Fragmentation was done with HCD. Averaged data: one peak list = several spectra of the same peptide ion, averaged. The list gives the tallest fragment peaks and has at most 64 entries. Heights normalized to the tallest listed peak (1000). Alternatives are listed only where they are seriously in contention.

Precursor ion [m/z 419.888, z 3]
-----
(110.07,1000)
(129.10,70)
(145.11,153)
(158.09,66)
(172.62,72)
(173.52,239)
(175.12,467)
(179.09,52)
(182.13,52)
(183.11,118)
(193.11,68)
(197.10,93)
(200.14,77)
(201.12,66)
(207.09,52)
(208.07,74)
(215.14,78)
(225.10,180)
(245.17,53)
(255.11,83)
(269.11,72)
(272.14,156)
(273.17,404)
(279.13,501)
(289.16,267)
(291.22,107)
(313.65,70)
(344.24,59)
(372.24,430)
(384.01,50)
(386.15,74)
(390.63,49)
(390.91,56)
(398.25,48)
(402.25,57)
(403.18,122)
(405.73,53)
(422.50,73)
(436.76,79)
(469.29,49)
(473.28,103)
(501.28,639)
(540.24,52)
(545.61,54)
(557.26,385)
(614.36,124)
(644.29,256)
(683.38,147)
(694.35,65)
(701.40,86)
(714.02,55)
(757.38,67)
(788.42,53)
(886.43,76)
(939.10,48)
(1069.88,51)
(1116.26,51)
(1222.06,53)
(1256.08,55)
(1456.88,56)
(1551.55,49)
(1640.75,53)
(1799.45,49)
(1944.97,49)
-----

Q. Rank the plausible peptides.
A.
1. (itraq4)-QVELSHMNR, probability 99%

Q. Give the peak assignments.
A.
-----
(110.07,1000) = imm. H
(129.10,70) = ?
(145.11,153) = intact tag
(158.09,66) = y1-NH3
(172.62,72) = ?
(173.52,239) = ?
(175.12,467) = y1
(179.09,52) = ?
(182.13,52) = ?
(183.11,118) = int. LS-H2O
(193.11,68) = ?
(197.10,93) = int. SH-CO
(200.14,77) = ?
(201.12,66) = int. LS
(207.09,52) = int. SH-H2O
(208.07,74) = ?
(215.14,78) = ?
(225.10,180) = int. SH
(245.17,53) = a1
(255.11,83) = ?
(269.11,72) = int. HM
(272.14,156) = y2-NH3
(273.17,404) = b1
(279.13,501) = y4²⁺
(289.16,267) = y2
(291.22,107) = ?
(313.65,70) = y5-H2O²⁺
(344.24,59) = a2
(372.24,430) = b2
(384.01,50) = ?
(386.15,74) = ?
(390.63,49) = ?
(390.91,56) = ?
(398.25,48) = ?
(402.25,57) = ?
(403.18,122) = y3-NH3
(405.73,53) = ?
(422.50,73) = ?
(436.76,79) = ?
(469.29,49) = ?
(473.28,103) = a3
(501.28,639) = b3
(540.24,52) = y4-NH3
(545.61,54) = ?
(557.26,385) = y4
(614.36,124) = b4
(644.29,256) = y5
(683.38,147) = b5-H2O
(694.35,65) = ?
(701.40,86) = b5
(714.02,55) = ?
(757.38,67) = y6
(788.42,53) = ?
(886.43,76) = y7
(939.10,48) = ?
(1069.88,51) = ?
(1116.26,51) = ?
(1222.06,53) = ?
(1256.08,55) = ?
(1456.88,56) = ?
(1551.55,49) = ?
(1640.75,53) = ?
(1799.45,49) = ?
(1944.97,49) = ?
-----

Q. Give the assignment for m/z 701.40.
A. For m/z 701.40, the assignment is b5: the first 5 residues (QVELS), charge 1+.

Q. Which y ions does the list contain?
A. y1, y2, y4, y5, y6 and y7.